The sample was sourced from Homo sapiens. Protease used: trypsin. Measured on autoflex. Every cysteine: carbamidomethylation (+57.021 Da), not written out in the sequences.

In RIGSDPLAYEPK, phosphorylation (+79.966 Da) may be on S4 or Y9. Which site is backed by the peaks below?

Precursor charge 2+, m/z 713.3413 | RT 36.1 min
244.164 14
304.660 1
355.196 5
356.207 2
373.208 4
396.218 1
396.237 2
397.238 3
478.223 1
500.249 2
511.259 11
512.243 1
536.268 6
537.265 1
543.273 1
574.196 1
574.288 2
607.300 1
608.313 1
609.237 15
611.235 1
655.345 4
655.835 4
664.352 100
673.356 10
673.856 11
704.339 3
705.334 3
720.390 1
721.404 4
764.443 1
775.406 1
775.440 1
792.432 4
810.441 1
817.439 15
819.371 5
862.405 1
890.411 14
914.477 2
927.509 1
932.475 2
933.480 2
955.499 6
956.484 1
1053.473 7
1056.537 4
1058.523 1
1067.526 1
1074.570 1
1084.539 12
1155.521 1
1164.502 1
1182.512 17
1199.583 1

Assigned site S4: RIGS[Phospho]DPLAYEPK. Placement on S4 fits b5 at 609.237, y7 at 817.439 and b8 at 890.411; placement on Y9 does not.

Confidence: 0.99
Peak labels:
244.164  y2
373.208  y3
536.268  y4
607.300  y5
720.390  y6
817.439  y7
932.475  y8
609.237  b5
819.371  b7
890.411  b8
1053.473  b9
1182.512  b10
355.196  y3-18
396.237  b4-98
511.259  b5-98
608.313  b6-98
304.660  b6-98^2
792.432  b8-98
955.499  b9-98
1084.539  b10-98
1164.502  b10-18
664.352  precursor-98^2
704.339  precursor-18^2
574.288  internal PLAYE
933.480  y8+i